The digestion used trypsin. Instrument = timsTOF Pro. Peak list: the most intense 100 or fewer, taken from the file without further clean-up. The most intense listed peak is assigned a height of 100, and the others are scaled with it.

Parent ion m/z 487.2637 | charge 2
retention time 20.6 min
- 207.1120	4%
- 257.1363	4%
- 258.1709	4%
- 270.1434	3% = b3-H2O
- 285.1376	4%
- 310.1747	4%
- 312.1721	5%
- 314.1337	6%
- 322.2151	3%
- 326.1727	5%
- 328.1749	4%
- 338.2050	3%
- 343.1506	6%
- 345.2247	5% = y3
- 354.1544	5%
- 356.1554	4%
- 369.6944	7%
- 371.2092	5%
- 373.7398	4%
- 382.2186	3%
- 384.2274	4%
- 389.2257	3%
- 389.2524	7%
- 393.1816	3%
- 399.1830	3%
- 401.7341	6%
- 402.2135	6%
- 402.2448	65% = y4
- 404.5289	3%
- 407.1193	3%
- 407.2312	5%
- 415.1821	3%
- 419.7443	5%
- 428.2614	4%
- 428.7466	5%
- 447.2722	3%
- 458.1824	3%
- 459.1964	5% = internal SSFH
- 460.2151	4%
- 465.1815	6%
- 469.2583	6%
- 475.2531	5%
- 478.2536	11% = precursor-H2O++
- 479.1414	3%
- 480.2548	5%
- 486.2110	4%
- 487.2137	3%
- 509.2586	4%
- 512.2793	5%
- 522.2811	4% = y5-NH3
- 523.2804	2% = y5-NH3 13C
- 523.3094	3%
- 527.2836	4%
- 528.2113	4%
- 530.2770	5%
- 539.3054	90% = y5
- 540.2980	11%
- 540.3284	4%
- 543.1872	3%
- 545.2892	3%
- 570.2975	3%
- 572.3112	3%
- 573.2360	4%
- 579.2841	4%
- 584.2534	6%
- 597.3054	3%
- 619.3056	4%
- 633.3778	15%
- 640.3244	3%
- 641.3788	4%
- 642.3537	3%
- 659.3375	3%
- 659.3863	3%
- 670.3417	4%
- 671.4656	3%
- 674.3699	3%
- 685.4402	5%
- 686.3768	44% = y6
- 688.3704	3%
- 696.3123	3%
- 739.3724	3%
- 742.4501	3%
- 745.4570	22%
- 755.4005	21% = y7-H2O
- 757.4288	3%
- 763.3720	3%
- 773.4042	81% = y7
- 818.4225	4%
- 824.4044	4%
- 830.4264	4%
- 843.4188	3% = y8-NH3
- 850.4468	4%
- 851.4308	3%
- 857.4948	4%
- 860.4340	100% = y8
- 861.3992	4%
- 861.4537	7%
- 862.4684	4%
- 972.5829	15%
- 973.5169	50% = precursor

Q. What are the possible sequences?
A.
  LSSFHGGLR, 99%

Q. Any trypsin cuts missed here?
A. It has none.

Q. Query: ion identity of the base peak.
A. At m/z 860.4340: y8, corresponding to the last 8 residues (SSFHGGLR), charge 1+.

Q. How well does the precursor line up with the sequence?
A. The m/z should be 487.2643 in theory, so the error is -1.3 ppm.

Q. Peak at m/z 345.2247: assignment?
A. m/z 345.2247, ion y3, the last 3 residues (GLR), charge 1+.